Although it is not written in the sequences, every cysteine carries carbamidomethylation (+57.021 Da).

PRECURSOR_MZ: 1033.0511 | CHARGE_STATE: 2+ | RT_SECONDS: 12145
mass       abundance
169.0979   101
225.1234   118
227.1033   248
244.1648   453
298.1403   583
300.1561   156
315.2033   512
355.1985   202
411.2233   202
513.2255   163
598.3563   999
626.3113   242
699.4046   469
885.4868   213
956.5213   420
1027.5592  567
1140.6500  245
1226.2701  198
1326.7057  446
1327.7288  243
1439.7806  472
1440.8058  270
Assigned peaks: 244.1648 is y2+, 315.2033 is y3+, 598.3563 is y6+, 699.4046 is y7+, 885.4868 is y8+, 956.5213 is y9+, 1027.5592 is y10+, 1140.6500 is y11+, 1326.7057 is y13+, 1439.7806 is y14+, 513.2255 is b6+, 626.3113 is b7+, 169.0979 is internal-AP, 227.1033 is internal-PE, 298.1403 is internal-PEA, 300.1561 is internal-LDA, 355.1985 is internal-PSVA, 411.2233 is internal-PEAL
ID: GASPEALLDALAAWTPSVAPK (99%)
Chemical formula: C94H149N23O29
Mass error: -0.7 ppm
Bonds covered: 11 of 20
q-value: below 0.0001
Protein match: Cytokinin riboside 5'-monophosphate phosphoribohydrolase (PA4923, P48636)
Residues: 168-188
Taxon: Pseudomonas aeruginosa
Order not fixed by the main ion series: G1-A6, D9-A10, P16-V18, P20-K21

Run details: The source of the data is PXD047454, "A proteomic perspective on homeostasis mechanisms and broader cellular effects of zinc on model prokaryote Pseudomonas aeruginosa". organism=Pseudomonas aeruginosa PAO1. The proteins underwent trypsin digestion. Acquisition instrument: Q Exactive.